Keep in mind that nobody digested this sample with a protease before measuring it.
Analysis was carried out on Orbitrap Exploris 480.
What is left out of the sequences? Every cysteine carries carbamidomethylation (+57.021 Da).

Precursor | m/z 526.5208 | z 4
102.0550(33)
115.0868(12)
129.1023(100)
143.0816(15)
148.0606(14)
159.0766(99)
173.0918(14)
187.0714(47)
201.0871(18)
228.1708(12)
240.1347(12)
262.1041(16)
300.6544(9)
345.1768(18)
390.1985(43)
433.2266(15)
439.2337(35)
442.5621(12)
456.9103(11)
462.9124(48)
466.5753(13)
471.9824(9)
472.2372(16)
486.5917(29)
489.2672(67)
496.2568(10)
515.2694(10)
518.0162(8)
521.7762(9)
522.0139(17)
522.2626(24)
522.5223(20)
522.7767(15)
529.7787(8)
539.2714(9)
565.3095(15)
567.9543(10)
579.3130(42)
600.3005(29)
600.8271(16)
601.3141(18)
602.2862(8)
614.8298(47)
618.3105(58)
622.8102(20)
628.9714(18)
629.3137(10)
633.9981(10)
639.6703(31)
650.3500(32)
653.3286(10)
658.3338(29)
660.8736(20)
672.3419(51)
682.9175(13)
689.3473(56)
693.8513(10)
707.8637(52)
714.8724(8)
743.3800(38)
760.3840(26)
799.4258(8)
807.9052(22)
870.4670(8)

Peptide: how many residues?
Its length is 20 residues.

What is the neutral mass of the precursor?
2102.054 Da = 4 × (m/z − 1.00728).

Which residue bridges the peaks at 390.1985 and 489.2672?
Observed difference: 99.0687. Matching residue: valine (V). Residue mass: 99.0684.

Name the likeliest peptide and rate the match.
#1 DATEKGGEKKEAVAAEVKNE [very high, 99%]

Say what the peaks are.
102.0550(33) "imm(E)"
115.0868(12) "internal-AA-CO"
129.1023(100) "?"
143.0816(15) "internal-AA"
148.0606(14) "y1+"
159.0766(99) "a2+"
173.0918(14) "internal-AT"
187.0714(47) "b2+"
201.0871(18) "internal-EA"
228.1708(12) "internal-VK"
240.1347(12) "?"
262.1041(16) "y2+"
300.6544(9) "y5-H2O++"
345.1768(18) "y6++"
390.1985(43) "y3+"
433.2266(15) "?"
439.2337(35) "?"
442.5621(12) "?"
456.9103(11) "?"
462.9124(48) "?"
466.5753(13) "?"
471.9824(9) "?"
472.2372(16) "?"
486.5917(29) "?"
489.2672(67) "y4+"
496.2568(10) "?"
515.2694(10) "?"
518.0162(8) "?"
521.7762(9) "?"
522.0139(17) "prec-H2O++++"
522.2626(24) "prec-NH3++++"
522.5223(20) "?"
522.7767(15) "?"
529.7787(8) "?"
539.2714(9) "?"
565.3095(15) "?"
567.9543(10) "?"
579.3130(42) "?"
600.3005(29) "y5-H2O+"
600.8271(16) "?"
601.3141(18) "?"
602.2862(8) "?"
614.8298(47) "?"
618.3105(58) "y5+"
622.8102(20) "b12++"
628.9714(18) "?"
629.3137(10) "?"
633.9981(10) "?"
639.6703(31) "y18+++"
650.3500(32) "?"
653.3286(10) "?"
658.3338(29) "?"
660.8736(20) "?"
672.3419(51) "b13++"
682.9175(13) "?"
689.3473(56) "y6+"
693.8513(10) "?"
707.8637(52) "b14++"
714.8724(8) "?"
743.3800(38) "b15++"
760.3840(26) "y7+"
799.4258(8) "?"
807.9052(22) "b16++"
870.4670(8) "?"